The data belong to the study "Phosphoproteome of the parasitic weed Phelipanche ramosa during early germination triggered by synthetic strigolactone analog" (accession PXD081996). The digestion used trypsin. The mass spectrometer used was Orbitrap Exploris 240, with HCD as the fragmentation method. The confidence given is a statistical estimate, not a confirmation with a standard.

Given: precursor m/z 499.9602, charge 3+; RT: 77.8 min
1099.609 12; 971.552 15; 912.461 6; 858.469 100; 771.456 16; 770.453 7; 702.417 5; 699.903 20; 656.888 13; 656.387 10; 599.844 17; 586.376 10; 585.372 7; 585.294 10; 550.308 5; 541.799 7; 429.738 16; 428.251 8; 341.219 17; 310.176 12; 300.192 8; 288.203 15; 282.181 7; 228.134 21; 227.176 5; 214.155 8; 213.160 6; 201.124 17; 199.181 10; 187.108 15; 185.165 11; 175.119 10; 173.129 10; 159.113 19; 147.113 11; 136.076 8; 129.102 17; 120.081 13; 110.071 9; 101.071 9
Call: VSLVQIPSKEELR 0.99
PTMs: none
Calculated mass: 1496.8562 Da
Precursor mass error: +1.7 ppm
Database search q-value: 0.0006
Neutral mass: 1496.859 Da
Annotated peaks: imm(Q) = 101.071 | a2 = 159.113 | int(SL-CO) = 173.129 | y1 = 175.119 | int(LV-CO) = 185.165 | b2 = 187.108 | int(SL) = 201.124 | int(LV) = 213.160 | int(VQ) = 228.134 | b3-H2O = 282.181 | y2 = 288.203 | b3 = 300.192 | int(LVQ) = 341.219 | int(SLVQ) = 428.251 | y7²⁺ = 429.738 | y9-NH3²⁺ = 541.799 | y9²⁺ = 550.308 | y10²⁺ = 599.844 | y11²⁺ = 656.387 | y11²⁺ 13C = 656.888 | y12²⁺ = 699.903 | y7 = 858.469 | y8 = 971.552 | y9 = 1099.609